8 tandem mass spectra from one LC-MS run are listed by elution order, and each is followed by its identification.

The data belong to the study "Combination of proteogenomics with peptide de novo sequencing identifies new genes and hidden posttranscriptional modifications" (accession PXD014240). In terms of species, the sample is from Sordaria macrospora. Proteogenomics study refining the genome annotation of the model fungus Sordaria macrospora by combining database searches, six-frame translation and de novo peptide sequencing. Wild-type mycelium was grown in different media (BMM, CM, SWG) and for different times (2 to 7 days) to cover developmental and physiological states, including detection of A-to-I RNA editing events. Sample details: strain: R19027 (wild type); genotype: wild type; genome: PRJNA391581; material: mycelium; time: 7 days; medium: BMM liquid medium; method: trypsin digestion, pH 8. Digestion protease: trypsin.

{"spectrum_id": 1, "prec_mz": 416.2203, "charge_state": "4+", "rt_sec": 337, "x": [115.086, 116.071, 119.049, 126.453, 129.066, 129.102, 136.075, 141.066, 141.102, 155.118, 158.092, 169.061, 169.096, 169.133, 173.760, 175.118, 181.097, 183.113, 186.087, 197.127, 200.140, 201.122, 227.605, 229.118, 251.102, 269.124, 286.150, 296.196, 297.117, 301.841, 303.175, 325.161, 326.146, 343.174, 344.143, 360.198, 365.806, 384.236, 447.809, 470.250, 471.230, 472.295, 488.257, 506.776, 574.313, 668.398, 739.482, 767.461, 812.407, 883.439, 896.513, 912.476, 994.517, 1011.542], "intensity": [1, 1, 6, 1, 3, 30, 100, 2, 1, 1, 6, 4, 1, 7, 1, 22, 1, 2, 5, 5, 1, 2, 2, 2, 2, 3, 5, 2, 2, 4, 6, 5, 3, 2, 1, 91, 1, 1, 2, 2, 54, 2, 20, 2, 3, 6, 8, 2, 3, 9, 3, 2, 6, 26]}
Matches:
1. KAGSKPVVEDYQGQR [high]
Interpreted peaks: 175.118 y1+, 303.175 y2+, 360.198 y3+, 488.257 y4+, 200.140 b2+, 472.295 b5+, 668.398 b7+, 384.236 b8++, 896.513 b9+, 1011.542 b10+, 158.092 y1-NH3+, 286.150 y2-NH3+, 343.174 y3-NH3+, 471.230 y4-NH3+, 183.113 b2-NH3+, 994.517 b10-NH3+, 129.066 internal-AG, 169.133 internal-PV-CO, 186.087 internal-QG, 197.127 internal-PV, 201.122 internal-VE-CO, 229.118 internal-VE, 296.196 internal-PVV, 344.143 internal-VED, 136.075 imm. Y

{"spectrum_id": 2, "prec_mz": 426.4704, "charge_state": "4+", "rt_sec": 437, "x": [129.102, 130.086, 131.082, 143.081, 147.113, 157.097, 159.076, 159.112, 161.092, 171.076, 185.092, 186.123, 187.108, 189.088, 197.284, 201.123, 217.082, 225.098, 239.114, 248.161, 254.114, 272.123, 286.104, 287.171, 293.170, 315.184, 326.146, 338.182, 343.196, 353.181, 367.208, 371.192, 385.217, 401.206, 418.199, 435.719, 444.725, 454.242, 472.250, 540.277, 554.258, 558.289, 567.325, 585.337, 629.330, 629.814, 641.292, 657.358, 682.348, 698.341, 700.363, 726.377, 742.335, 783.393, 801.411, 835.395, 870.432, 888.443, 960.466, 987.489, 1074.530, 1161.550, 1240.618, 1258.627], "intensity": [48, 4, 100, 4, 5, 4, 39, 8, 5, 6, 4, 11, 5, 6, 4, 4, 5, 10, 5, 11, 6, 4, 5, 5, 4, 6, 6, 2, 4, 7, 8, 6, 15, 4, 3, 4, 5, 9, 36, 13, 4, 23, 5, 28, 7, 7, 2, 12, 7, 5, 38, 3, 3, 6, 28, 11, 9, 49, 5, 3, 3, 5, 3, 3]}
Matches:
1. SATGKPSSVSTDLSHTK [high]
Interpreted peaks: 147.113 y1+, 248.161 y2+, 385.217 y3+, 472.250 y4+, 585.337 y5+, 293.170 y5++, 700.363 y6+, 801.411 y7+, 401.206 y7++, 888.443 y8+, 444.725 y8++, 1074.530 y10+, 1258.627 y12+, 629.814 y12++, 159.076 b2+, 629.330 b7+, 129.102 y1-H2O+, 130.086 y1-NH3+, 367.208 y3-H2O+, 454.242 y4-H2O+, 567.325 y5-H2O+, 682.348 y6-H2O+, 783.393 y7-H2O+, 870.432 y8-H2O+, 435.719 y8-H2O++, 1240.618 y12-H2O+, 698.341 b8-H2O+, 131.082 a2+, 157.097 internal-PS-CO, 159.112 internal-SV-CO, 161.092 internal-ST-CO, 171.076 internal-ST-H2O, 185.092 internal-PS, 186.123 internal-GK, 187.108 internal-SV, 189.088 internal-ST, 201.123 internal-LS, 217.082 internal-TD, 225.098 internal-SH, 239.114 internal-HT, 254.114 internal-PSS-H2O, 272.123 internal-PSS, 287.171 internal-TGK, 326.146 internal-SHT, 338.182 internal-LSH, 371.192 internal-PSSV

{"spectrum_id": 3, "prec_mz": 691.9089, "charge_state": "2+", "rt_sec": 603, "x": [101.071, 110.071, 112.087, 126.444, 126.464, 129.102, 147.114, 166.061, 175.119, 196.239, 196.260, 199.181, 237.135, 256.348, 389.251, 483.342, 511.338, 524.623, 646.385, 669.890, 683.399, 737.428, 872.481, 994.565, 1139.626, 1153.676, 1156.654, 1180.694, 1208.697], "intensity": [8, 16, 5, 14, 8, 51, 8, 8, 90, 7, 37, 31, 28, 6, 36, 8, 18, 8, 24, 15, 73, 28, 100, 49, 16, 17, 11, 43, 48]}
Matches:
1. ILQRPEKETIR [high]
Interpreted peaks: 175.119 y1+, 389.251 y3+, 646.385 y5+, 872.481 y7+, 1156.654 y9+, 511.338 b4+, 737.428 b6+, 994.565 b8+, 1208.697 b10+, 1139.626 y9-NH3+, 199.181 a2+, 483.342 a4+, 1180.694 a10+, 683.399 prec-NH3++, 101.071 imm. Q, 112.087 imm. R-NH3

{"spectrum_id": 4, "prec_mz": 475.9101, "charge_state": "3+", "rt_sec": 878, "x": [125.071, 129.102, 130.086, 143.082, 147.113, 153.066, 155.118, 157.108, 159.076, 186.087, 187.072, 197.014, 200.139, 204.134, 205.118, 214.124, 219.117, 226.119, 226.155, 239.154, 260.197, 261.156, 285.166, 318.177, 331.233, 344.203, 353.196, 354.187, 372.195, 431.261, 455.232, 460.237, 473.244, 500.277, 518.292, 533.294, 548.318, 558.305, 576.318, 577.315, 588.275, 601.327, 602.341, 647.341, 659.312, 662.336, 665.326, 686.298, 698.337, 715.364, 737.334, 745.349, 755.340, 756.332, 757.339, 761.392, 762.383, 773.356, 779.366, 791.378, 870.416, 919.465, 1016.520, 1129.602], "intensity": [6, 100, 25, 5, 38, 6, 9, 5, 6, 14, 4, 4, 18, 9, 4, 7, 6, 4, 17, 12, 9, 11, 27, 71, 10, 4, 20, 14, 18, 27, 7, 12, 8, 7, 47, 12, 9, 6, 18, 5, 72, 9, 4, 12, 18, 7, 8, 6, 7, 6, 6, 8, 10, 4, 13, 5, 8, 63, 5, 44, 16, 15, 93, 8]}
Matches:
1. GFKGSVANM(+15.99)SLGGGK [high]
Interpreted peaks: 147.113 y1+, 204.134 y2+, 261.156 y3+, 318.177 y4+, 431.261 y5+, 518.292 y6+, 665.326 y7+, 779.366 y8+, 576.318 b6+, 761.392 b8+, 129.102 y1-H2O+, 130.086 y1-NH3+, 500.277 y6-H2O+, 601.327 y7-CH4SO+, 558.305 b6-H2O+, 372.195 b8-H2O++, 548.318 a6+

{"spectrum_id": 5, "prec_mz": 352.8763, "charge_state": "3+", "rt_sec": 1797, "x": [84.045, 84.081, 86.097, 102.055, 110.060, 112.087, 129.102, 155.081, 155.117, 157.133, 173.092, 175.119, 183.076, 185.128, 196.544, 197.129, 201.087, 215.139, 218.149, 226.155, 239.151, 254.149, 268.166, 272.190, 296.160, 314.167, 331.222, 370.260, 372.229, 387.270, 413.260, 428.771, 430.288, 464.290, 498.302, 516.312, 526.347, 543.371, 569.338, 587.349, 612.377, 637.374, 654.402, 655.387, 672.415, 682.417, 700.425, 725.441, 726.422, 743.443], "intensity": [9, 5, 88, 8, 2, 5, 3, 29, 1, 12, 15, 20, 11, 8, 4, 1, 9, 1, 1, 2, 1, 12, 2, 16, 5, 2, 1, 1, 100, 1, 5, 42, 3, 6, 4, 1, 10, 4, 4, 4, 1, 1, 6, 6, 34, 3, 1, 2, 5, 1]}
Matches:
1. EALAELVRR [high]
Interpreted peaks: 175.119 y1+, 331.222 y2+, 430.288 y3+, 543.371 y4+, 272.190 y4++, 672.415 y5+, 372.229 y6++, 428.771 y7++, 464.290 y8++, 201.087 b2+, 314.167 b3+, 413.260 y3-NH3+, 526.347 y4-NH3+, 654.402 y5-H2O+, 655.387 y5-NH3+, 725.441 y6-H2O+, 726.422 y6-NH3+, 183.076 b2-H2O+, 296.160 b3-H2O+, 102.055 a1+, 173.092 a2+, 157.133 internal-AL-CO, 185.128 internal-AL, 498.302 internal-ELVR, 84.045 imm. E-H2O, 86.097 imm. L/I, 112.087 imm. R-NH3

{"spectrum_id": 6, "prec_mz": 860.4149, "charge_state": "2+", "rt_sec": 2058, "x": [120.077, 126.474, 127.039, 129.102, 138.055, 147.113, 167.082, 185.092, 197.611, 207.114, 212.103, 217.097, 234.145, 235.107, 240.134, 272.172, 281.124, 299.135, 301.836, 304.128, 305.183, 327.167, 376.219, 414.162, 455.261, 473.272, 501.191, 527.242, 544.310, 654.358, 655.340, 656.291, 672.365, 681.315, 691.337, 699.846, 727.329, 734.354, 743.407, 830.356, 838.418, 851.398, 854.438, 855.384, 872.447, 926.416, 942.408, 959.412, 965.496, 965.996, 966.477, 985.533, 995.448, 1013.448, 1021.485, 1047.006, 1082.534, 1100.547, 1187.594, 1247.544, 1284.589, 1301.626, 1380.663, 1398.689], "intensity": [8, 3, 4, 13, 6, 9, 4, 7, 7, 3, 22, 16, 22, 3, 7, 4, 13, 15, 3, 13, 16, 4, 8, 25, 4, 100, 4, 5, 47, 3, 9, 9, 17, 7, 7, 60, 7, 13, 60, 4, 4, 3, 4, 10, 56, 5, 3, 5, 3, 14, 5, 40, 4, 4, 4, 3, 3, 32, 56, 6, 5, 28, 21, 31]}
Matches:
1. FSSPNSDLEAQAPAASK [high]
Interpreted peaks: 147.113 y1+, 234.145 y2+, 305.183 y3+, 376.219 y4+, 473.272 y5+, 544.310 y6+, 672.365 y7+, 743.407 y8+, 872.447 y9+, 985.533 y10+, 1100.547 y11+, 1187.594 y12+, 1301.626 y13+, 1398.689 y14+, 699.846 y14++, 235.107 b2+, 1247.544 b12+, 129.102 y1-H2O+, 455.261 y5-H2O+, 654.358 y7-H2O+, 655.340 y7-NH3+, 854.438 y9-H2O+, 1082.534 y11-H2O+, 1284.589 y13-NH3+, 1380.663 y14-H2O+, 691.337 y14-NH3++, 734.354 y15-H2O++, 217.097 b2-H2O+, 304.128 b3-H2O+, 830.356 b8-H2O+, 959.412 b9-H2O+, 207.114 a2+, 851.398 prec-H2O++, 167.082 internal-SP-H2O, 185.092 internal-SP, 212.103 internal-PN, 240.134 internal-APA, 281.124 internal-SPN-H2O, 299.135 internal-SPN, 327.167 internal-PAAS, 414.162 internal-PNSD, 656.291 internal-PNSDLE

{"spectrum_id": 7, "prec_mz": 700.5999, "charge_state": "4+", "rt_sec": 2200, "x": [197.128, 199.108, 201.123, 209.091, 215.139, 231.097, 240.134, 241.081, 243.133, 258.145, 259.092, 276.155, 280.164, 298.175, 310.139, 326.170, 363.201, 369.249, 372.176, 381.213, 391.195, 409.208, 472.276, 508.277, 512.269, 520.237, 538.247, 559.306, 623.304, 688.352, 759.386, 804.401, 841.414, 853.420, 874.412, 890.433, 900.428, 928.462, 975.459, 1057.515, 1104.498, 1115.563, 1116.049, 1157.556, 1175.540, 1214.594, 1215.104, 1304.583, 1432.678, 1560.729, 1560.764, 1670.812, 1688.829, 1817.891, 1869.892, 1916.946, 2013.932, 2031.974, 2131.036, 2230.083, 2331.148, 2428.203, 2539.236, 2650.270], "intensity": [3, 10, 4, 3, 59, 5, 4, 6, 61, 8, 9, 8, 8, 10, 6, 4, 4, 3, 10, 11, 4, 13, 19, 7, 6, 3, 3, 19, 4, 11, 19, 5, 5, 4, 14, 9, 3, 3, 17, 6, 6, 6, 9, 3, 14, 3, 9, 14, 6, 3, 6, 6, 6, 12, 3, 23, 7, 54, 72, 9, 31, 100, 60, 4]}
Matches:
1. IEEPTVVDVEQKKEAETDAESPVEK [high]
Interpreted peaks: 276.155 y2+, 472.276 y4+, 559.306 y5+, 688.352 y6+, 759.386 y7+, 874.412 y8+, 975.459 y9+, 1104.498 y10+, 1175.540 y11+, 1304.583 y12+, 1432.678 y13+, 1560.764 y14+, 1688.829 y15+, 1916.946 y17+, 2031.974 y18+, 2131.036 y19+, 2230.083 y20+, 1115.563 y20++, 2331.148 y21+, 2428.203 y22+, 243.133 b2+, 372.176 b3+, 258.145 y2-H2O+, 1670.812 y15-H2O+, 900.428 y16-H2O++, 1057.515 y19-NH3++, 1157.556 y21-NH3++, 2539.236 y23-H2O+, 215.139 a2+, 197.128 internal-PV, 199.108 internal-PT, 201.123 internal-TV, 231.097 internal-ET, 241.081 internal-EE-H2O, 259.092 internal-EE, 280.164 internal-PTV-H2O, 298.175 internal-PTV, 326.170 internal-PVE, 512.269 internal-PTVVD

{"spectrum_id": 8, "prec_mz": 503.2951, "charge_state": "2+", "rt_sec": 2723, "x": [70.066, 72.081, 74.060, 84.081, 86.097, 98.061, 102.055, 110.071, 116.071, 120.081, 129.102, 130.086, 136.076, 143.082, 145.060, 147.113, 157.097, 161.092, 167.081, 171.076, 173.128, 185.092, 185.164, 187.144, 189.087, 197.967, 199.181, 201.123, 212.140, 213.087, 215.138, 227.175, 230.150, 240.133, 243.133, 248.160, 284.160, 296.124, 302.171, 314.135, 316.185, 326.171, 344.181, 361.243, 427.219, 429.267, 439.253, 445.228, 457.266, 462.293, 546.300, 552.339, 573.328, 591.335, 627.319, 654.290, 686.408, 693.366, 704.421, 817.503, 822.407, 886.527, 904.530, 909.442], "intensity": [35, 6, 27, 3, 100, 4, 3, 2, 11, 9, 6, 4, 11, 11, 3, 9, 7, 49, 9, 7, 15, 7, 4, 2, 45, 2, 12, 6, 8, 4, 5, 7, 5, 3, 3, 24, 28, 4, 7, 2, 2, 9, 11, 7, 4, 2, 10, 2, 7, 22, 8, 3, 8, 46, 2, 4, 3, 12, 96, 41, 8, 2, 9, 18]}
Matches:
1. TSILETITK [high]
Interpreted peaks: 147.113 y1+, 248.160 y2+, 361.243 y3+, 462.293 y4+, 591.335 y5+, 704.421 y6+, 817.503 y7+, 904.530 y8+, 189.087 b2+, 302.171 b3+, 129.102 y1-H2O+, 130.086 y1-NH3+, 230.150 y2-H2O+, 573.328 y5-H2O+, 686.408 y6-H2O+, 886.527 y8-H2O+, 171.076 b2-H2O+, 284.160 b3-H2O+, 74.060 a1+, 161.092 a2+, 173.128 internal-SI-CO, 187.144 internal-TI-CO, 199.181 internal-IL-CO, 201.123 internal-SI, 215.138 internal-TI, 227.175 internal-IL, 243.133 internal-LE, 316.185 internal-TIT, 326.171 internal-LET-H2O, 344.181 internal-LET, 445.228 internal-ETIT, 457.266 internal-ILET, 84.081 imm. K-NH3, 86.097 imm. L/I, 102.055 imm. E